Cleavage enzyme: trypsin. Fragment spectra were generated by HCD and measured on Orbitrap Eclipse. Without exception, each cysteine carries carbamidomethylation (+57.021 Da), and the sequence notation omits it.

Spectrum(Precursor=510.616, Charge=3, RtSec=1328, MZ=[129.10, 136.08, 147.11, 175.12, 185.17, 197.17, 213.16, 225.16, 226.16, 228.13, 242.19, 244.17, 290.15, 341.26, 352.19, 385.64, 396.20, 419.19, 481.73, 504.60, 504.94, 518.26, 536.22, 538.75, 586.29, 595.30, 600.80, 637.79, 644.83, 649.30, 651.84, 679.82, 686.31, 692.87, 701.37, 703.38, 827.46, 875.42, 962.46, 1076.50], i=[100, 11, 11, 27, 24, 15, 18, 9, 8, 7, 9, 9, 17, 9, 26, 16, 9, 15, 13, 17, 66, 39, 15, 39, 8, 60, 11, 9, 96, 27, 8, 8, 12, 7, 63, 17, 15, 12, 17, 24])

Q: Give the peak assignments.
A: 175.12: y1 +R; 290.15: y2 +D; 419.19: y3 +E; 518.26: y4 +V; 703.38: y6 +GK; 352.19: y6²⁺; 875.42: y8 +GN[Deamidated]; 962.46: y9 +S; 481.73: y9²⁺; 1076.50: y10 +N; 538.75: y10²⁺; 595.30: y11²⁺ +I; 644.83: y12²⁺ +V; 701.37: y13²⁺ +L; 242.19: b2 +KL; 341.26: b3 +V; 827.46: b8; 586.29: y11-H2O²⁺; 225.16: b2-NH3; 504.94: prec-NH3³⁺; 185.17: internal-LV-CO; 213.16: internal-LV; 228.13: internal-IN

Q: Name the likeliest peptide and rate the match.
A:
  KLVINSGN[Deamidated]GKVEDR	98%